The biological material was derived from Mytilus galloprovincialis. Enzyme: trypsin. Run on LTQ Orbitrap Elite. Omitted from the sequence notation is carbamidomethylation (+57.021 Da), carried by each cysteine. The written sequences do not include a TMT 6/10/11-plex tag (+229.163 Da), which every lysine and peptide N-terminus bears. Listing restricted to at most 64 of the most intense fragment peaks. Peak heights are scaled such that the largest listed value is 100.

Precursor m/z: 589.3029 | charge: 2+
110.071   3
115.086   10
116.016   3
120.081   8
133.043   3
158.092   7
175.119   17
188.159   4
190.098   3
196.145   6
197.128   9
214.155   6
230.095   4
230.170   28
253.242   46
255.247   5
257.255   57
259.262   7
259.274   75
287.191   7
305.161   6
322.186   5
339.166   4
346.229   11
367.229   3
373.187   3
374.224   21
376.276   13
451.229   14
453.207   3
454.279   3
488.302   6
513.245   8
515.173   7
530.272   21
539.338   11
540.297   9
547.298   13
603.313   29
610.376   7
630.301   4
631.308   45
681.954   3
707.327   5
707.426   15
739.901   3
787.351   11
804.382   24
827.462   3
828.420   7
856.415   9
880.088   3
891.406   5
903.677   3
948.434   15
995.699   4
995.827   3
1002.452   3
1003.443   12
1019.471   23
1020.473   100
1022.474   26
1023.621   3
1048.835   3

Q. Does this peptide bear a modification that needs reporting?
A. Nope.

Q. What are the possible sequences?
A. GSPCPQFR
Reliability: almost certain, 99%
Alternatives: none close

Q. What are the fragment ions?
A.
- 120.081: Imm-F
- 133.043: Imm-C(cam)
- 158.092: y1-17
- 175.119: y1
- 230.170: intact tag
- 287.191: b1
- 305.161: y2-17
- 322.186: y2
- 346.229: a2
- 373.187: int(PQF)
- 374.224: b2
- 530.272: y4-17
- 547.298: y4
- 603.313: a4
- 631.308: b4
- 707.327: y5
- 787.351: y6-17
- 804.382: y6
- 828.420: a6
- 856.415: b6
- 891.406: y7

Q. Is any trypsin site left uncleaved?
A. It has none.